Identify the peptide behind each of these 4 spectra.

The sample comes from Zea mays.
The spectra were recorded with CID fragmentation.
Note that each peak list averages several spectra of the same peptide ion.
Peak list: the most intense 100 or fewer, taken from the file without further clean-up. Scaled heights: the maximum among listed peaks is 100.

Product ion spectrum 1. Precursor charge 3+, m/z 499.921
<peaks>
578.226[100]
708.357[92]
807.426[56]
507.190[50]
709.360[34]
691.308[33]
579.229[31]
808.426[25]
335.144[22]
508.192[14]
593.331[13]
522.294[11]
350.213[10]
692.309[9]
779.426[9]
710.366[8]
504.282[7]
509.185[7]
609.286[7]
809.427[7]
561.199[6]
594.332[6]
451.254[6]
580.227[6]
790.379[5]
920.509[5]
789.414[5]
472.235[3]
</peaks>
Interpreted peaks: 335.14 -> y_2 +C(cam)R, 507.19 -> y_4 +GD, 578.23 -> y_5 +A, 691.31 -> y_6 +L, 790.38 -> y_7 +V, 350.21 -> b_3 +VHL, 451.25 -> b_4 +T, 522.29 -> b_5 +A, 593.33 -> b_6 +A, 708.36 -> b_7 +D, 807.43 -> b_8 +V, 920.51 -> b_9 +L, 561.20 -> y_5-NH3, 504.28 -> b_5-H2O, 789.41 -> b_8-H2O, 779.43 -> a_8, 508.19 -> y_4 M+1, 579.23 -> y_5 M+1, 580.23 -> y_5 M+2, 594.33 -> b_6 M+1, 692.31 -> y_6 M+1, 709.36 -> b_7 M+1, 710.37 -> b_7 M+2, 808.43 -> b_8 M+1, 809.43 -> b_8 M+2
Proposed peptide: VHLTAADVLAGDC(cam)R (confident, 99%)
Residues the ladder does not order: V1-L3, G11-D12, C13-R14

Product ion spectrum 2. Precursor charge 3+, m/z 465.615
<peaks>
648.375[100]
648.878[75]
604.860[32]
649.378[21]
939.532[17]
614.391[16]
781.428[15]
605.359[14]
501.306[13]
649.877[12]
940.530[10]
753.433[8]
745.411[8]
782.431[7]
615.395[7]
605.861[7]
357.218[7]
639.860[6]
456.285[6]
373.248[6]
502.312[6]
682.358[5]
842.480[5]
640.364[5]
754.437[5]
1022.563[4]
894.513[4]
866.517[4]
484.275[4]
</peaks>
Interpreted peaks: 373.25 -> y_3 +VVR, 501.31 -> y_4 +Q, 614.39 -> y_5 +L, 842.48 -> y_7 +PM, 939.53 -> y_8 +P, 604.86 -> y_10++ +LR, 648.38 -> y_11++ +S, 456.29 -> b_4, 781.43 -> b_7 +PPM, 894.51 -> b_8 +L, 1022.56 -> b_9 +Q, 484.28 -> y_4-NH3, 639.86 -> y_11-NH3++, 753.43 -> a_7, 866.52 -> a_8, 357.22 -> SLR internal, 502.31 -> y_4 M+1, 605.36 -> y_10++ M+1, 605.86 -> y_10++ M+2, 615.40 -> y_5 M+1, 640.36 -> y_11-NH3++ M+1, 648.88 -> y_11++ M+1, 649.38 -> y_11++ M+2, 649.88 -> y_11++ M+3, 754.44 -> a_7 M+1, 782.43 -> b_7 M+1, 940.53 -> y_8 M+1
Proposed peptide: VSLRPPMLQVVR (confident, 99%)
Residues the ladder does not order: L3-R4, P6-M7, V10-R12

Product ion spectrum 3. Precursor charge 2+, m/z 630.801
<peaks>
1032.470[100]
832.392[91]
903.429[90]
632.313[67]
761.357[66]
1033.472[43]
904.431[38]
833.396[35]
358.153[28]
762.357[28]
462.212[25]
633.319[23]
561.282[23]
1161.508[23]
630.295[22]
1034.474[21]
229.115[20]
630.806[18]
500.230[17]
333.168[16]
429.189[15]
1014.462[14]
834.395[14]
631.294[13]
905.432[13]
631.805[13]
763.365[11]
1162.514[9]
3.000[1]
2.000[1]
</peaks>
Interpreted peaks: 333.17 -> y_3 +GEK, 462.21 -> y_4 +E, 561.28 -> y_5 +V, 761.36 -> y_7 +EA, 832.39 -> y_8 +A, 903.43 -> y_9 +A, 1032.47 -> y_10 +E, 1161.51 -> y_11 +E, 229.12 -> b_2 +VE, 358.15 -> b_3 +E, 429.19 -> b_4 +A, 500.23 -> b_5 +A, 1014.46 -> y_10-H2O, 762.36 -> y_7 M+1, 763.37 -> y_7 M+2, 833.40 -> y_8 M+1, 834.40 -> y_8 M+2, 904.43 -> y_9 M+1, 905.43 -> y_9 M+2, 1033.47 -> y_10 M+1, 1034.47 -> y_10 M+2, 1162.51 -> y_11 M+1
Proposed peptide: VEEAAEAVEGEK (confident, 99%)
Residues the ladder does not order: E6-A7, G10-K12

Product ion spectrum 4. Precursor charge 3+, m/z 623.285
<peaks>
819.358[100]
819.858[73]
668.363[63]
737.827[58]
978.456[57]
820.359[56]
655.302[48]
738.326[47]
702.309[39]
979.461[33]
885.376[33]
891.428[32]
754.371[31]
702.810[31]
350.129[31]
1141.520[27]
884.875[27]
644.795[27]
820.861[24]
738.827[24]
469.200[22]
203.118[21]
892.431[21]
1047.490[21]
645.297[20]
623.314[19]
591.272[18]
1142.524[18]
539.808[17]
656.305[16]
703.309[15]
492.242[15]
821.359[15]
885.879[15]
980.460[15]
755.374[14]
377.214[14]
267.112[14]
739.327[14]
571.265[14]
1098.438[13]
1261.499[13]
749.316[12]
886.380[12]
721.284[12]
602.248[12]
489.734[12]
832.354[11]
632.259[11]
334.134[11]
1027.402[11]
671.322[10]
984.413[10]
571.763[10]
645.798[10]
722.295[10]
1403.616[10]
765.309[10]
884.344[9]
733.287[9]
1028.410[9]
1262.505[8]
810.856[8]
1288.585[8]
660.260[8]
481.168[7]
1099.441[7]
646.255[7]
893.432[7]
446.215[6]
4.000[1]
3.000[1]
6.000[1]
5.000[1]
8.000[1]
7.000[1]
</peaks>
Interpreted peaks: 377.21 -> y_3 +MVK, 492.24 -> y_4 +D, 655.30 -> y_5 +Y, 754.37 -> y_6 +V, 891.43 -> y_7 +H, 446.22 -> y_7++, 978.46 -> y_8 +S, 489.73 -> y_8++, 1141.52 -> y_9 +Y, 571.27 -> y_9++, 1288.59 -> y_10 +F, 644.80 -> y_10++, 1403.62 -> y_11 +D, 702.31 -> y_11++, 737.83 -> y_12++ +A, 819.36 -> y_13++ +Y, 884.88 -> y_14++ +M, 203.12 -> a_2, 334.13 -> ADF internal, 350.13 -> YAD internal, 481.17 -> MYAD internal, 571.76 -> y_9++ M+1, 645.30 -> y_10++ M+1, 645.80 -> y_10++ M+2, 656.31 -> y_5 M+1, 702.81 -> y_11++ M+1, 703.31 -> y_11++ M+2, 738.33 -> y_12++ M+1, 738.83 -> y_12++ M+2, 739.33 -> y_12++ M+3, 755.37 -> y_6 M+1, 819.86 -> y_13++ M+1, 820.36 -> y_13++ M+2, 820.86 -> y_13++ M+3, 885.38 -> y_14++ M+1, 885.88 -> y_14++ M+2, 886.38 -> y_14++ M+3, 892.43 -> y_7 M+1, 893.43 -> y_7 M+2, 979.46 -> y_8 M+1, 980.46 -> y_8 M+2, 1142.52 -> y_9 M+1
Proposed peptide: VMYADFYSHVYDMVK (confident, 99%)
Residues the ladder does not order: M13-K15